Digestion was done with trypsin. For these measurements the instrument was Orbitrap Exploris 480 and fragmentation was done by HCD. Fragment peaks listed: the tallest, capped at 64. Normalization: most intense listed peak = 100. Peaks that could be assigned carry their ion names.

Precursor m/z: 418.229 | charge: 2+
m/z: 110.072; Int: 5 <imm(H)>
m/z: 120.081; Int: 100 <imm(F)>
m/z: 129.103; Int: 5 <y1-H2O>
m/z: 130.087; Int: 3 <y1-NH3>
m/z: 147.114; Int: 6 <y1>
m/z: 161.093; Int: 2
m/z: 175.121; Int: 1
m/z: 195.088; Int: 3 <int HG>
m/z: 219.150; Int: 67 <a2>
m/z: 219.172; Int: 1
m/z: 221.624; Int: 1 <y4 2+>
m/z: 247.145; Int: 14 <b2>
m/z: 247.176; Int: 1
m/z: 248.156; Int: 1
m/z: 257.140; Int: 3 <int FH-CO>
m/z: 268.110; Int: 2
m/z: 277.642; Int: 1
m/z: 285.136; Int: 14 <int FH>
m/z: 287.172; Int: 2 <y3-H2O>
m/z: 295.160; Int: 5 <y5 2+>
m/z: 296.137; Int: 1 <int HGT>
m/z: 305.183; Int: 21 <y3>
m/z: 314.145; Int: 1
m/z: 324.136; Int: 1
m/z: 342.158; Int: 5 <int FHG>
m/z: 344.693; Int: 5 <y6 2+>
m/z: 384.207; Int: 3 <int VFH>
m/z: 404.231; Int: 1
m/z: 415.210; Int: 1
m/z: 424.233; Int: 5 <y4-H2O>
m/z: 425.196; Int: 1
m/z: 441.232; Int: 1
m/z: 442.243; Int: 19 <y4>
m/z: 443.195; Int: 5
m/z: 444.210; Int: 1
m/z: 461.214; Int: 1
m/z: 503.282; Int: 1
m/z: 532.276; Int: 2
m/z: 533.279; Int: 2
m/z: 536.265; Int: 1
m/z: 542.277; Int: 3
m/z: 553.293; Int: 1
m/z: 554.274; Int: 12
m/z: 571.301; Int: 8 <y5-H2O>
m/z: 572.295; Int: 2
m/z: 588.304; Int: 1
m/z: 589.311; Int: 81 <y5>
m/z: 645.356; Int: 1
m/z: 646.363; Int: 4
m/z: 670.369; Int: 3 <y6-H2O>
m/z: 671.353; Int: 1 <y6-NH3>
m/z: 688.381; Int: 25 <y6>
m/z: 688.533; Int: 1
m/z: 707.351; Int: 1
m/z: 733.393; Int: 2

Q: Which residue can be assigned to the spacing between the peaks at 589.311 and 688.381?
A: A residue mass of 99.068, that of valine (V), matches the observed gap of 99.070.

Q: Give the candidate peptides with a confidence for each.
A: FVFHGTK
Assignment confidence: 99%
Also possible: none in contention